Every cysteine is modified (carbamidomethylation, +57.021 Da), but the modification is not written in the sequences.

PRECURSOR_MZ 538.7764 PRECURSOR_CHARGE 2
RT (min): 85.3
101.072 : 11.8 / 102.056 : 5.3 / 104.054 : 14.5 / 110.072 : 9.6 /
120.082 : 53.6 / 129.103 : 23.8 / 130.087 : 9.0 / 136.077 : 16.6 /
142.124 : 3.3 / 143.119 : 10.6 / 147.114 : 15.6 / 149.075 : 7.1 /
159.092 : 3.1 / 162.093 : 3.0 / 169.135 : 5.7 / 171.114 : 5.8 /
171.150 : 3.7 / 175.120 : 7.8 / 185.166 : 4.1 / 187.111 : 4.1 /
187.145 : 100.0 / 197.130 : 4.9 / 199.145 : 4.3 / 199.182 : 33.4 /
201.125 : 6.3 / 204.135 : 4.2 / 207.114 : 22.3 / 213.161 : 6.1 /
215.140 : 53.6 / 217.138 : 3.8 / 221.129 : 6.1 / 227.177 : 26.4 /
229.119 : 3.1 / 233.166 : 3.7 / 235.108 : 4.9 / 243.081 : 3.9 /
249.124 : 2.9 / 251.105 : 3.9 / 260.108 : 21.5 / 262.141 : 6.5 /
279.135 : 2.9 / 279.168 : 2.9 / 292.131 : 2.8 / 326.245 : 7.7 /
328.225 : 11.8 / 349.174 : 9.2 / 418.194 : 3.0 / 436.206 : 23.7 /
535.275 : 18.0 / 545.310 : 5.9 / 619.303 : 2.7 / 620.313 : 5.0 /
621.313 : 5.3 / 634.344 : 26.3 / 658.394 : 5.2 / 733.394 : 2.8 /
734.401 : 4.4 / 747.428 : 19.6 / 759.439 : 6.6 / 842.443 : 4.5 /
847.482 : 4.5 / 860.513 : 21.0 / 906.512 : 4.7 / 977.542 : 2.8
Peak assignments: y1 = 147.114; y7 = 842.443; b2 = 235.108; b3 = 292.131; y1-H2O = 129.103; y1-NH3 = 130.087; b6-H2O = 621.313; a2 = 207.114; Q immonium = 101.072; F immonium = 120.082; Y immonium = 136.077
Likeliest peptide: SFGSFIQYK
Estimated probability: 85%
Next best: something unlisted (confidence 15%)
Precursor mass error: +4.1 ppm
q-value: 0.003
Protein match: Phospholipid:diacylglycerol acyltransferase (LRO1, A0A1D8PCB0)
Position in protein: 483-491
Taxon: Candida albicans
Measured neutral mass: 1075.538 Da
Order not fixed by the main ion series: S1-F2, S4-Y8

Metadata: This one is from Candida albicans. The sample: material: isolated mitochondria; extract: FASP trypsin digest. Proteins were digested with trypsin. These are HCD spectra acquired on LTQ Orbitrap Elite.